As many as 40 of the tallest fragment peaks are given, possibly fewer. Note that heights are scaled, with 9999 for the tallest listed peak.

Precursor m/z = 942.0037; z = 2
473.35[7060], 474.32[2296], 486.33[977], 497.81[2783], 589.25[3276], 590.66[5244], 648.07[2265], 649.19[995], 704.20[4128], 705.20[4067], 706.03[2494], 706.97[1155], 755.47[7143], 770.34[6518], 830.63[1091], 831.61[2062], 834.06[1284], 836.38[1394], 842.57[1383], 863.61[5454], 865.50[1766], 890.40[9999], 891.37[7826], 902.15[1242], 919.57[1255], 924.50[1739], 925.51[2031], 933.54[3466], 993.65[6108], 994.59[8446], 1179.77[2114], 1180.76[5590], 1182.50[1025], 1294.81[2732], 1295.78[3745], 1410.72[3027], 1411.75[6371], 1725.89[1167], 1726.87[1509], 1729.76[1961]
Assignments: 473.35 (y2 +PK(tmt)); 830.63 (y3 +K(tmt)); 993.65 (y4 +Y); 1179.77 (y6 +AD); 590.66 (y6++); 1294.81 (y7 +D); 648.07 (y7++); 770.34 (y9++ +ED); 474.32 (b2 +(tmt)-DE); 589.25 (b3 +D); 704.20 (b4 +D); 890.40 (b6 +AD); 1410.72 (b8 +YK(tmt))
Interpretation: (tmt)-DEDDADYK(tmt)PK(tmt)
Probability: 99%
Theoretical neutral mass: 1881.9929 Da
Error: -0.0 ppm
Share of listed intensity explained: 41%
Backbone bonds with an ion: 7 of 9
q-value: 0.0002
Neutral mass: 1881.993 Da
Order taken from the database: A5-D6, P9-K10

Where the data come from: Sampled organism(s): Homo sapiens. Digestion: trypsin. Run on Orbitrap Fusion Lumos, fragmented with CID. Fragment m/z values are accurate only to about 0.5.